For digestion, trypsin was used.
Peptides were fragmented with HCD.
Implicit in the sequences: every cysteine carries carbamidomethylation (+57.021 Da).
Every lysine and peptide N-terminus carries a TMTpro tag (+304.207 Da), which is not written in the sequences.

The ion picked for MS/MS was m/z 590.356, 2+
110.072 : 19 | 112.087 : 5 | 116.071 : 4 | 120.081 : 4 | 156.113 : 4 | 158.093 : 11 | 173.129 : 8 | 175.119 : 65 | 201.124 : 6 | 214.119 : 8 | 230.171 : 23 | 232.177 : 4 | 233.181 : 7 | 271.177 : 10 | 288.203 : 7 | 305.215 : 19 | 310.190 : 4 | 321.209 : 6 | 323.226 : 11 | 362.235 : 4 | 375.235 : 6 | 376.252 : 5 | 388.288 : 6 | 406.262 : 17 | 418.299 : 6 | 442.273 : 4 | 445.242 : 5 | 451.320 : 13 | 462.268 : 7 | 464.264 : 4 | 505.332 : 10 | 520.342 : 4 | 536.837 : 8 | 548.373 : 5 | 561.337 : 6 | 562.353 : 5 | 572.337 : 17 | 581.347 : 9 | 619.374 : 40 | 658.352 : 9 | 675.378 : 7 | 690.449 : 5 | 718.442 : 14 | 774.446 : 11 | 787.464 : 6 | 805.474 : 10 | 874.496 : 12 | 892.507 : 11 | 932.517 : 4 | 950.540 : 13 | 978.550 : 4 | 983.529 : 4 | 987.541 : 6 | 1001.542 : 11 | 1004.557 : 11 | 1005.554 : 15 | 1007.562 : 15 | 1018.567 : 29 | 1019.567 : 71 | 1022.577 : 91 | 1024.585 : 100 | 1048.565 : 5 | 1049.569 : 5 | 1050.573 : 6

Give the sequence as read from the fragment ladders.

Since the precursor at m/z 590.356 has charge 2+, its neutral mass is 1178.697 Da.

y ions in order from the C-terminus, measured from water plus a proton (19.018):
y1 175.119: +156.101 = R
y2 288.203: +113.084 = L/I
y3 375.235: +87.032 = S
y4 462.268: +87.033 = S
y5 561.337: +99.069 = V
y6 675.378: +114.041 = N
y7 774.446: +99.068 = V
From the last y ion to the intact peptide (MH+): 405.26 = T with the terminal +304.21

b series, N-terminal residue first, counted from a proton (1.007):
b1 406.262: +405.255 = T with the terminal +304.21
b2 505.332: +99.070 = V
b3 619.374: +114.042 = N
b4 718.442: +99.068 = V
b5 805.474: +87.032 = S
b6 892.507: +87.033 = S
Subtracting water and the last b ion from MH+: 269.19 = perhaps L/I + R (order unknown)

The matched sequence, TVNVSSIR, has a theoretical mass of 1178.694 Da. The ladders do not distinguish L from I.

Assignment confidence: near certain, 99%
Ions assigned: 112.087 is immonium R-NH3; 158.093 is y1-NH3; 175.119 is y1; 271.177 is y2-NH3; 288.203 is y2; 305.215 is cleaved tag; 375.235 is y3; 406.262 is b1; 445.242 is y4-NH3; 462.268 is y4; 505.332 is b2; 561.337 is y5; 581.347 is parent-H2O^2; 619.374 is b3; 658.352 is y6-NH3; 675.378 is y6; 690.449 is a4; 718.442 is b4; 774.446 is y7; 787.464 is b5-H2O; 805.474 is b5; 874.496 is b6-H2O; 892.507 is b6